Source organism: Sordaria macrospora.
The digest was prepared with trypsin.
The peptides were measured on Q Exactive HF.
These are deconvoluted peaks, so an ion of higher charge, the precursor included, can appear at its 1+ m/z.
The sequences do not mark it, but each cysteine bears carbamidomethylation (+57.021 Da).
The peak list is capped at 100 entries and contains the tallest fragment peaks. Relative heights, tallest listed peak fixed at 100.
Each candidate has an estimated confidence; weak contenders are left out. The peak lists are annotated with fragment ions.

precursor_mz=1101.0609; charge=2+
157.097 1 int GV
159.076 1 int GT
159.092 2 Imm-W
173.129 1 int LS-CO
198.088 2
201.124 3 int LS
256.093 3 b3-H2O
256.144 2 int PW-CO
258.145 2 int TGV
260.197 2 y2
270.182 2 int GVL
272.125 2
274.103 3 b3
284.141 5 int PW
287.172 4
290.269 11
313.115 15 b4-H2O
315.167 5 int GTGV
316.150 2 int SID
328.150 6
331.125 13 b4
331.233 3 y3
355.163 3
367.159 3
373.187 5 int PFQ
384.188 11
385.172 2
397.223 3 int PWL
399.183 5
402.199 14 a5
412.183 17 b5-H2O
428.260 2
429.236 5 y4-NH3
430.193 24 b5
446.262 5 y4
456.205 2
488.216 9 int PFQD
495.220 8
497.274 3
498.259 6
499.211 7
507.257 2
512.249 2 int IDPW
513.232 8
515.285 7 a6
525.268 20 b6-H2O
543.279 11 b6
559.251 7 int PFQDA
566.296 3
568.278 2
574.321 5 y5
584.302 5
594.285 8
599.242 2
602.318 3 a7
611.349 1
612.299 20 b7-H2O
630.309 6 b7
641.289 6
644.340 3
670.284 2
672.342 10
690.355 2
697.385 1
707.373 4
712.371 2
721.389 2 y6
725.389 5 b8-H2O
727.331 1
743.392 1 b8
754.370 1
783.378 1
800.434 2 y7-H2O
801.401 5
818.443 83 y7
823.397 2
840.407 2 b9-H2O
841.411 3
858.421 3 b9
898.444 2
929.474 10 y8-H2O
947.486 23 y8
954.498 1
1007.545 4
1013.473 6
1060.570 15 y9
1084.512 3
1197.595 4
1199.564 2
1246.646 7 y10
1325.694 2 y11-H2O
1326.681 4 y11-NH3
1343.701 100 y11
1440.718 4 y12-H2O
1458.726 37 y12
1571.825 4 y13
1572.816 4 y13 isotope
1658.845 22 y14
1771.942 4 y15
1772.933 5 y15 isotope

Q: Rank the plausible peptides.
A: DGTGVLSIDPWLEPFQDALK 0.99

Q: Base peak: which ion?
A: The ion y11 gives the peak at m/z 1343.701; it corresponds to the last 11 residues (PWLEPFQDALK), charge 1+.

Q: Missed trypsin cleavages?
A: No, none.